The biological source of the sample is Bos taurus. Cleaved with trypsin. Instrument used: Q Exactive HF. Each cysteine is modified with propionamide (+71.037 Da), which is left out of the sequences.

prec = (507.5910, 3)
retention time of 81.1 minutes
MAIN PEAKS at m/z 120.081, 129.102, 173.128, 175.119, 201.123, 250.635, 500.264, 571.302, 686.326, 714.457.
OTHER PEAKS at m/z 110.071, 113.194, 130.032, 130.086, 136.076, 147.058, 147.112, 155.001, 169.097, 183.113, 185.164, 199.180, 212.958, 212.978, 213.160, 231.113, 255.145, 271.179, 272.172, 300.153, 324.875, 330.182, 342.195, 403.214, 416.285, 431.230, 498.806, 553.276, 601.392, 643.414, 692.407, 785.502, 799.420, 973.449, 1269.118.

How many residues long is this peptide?
A total of 13 residues.

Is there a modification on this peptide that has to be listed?
Negative.

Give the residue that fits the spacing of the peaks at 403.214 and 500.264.
Difference 97.050, in line with proline (P) (residue mass 97.053).

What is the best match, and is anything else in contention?
SIFTVCLDAPMPR
Probability correct: 99%
Next best: none

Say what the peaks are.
[(120.081, "imm. F"), (169.097, "int(AP)"), (173.128, "a(2)"), (175.119, "y(1)"), (183.113, "b(2)-H2O"), (201.123, "b(2)"), (250.635, "y(4)(2+)"), (255.145, "y(2)-NH3"), (272.172, "y(2)"), (300.153, "int(LDA)"), (330.182, "b(3)-H2O"), (403.214, "y(3)"), (431.230, "b(4)-H2O"), (500.264, "y(4)"), (571.302, "y(5)"), (686.326, "y(6)"), (799.420, "y(7)"), (973.449, "y(8)")]

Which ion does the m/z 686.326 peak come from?
The annotation at m/z 686.326 is y(6), which stands for the last 6 residues (DAPMPR), charge 1+.

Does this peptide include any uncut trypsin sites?
No missed cleavages.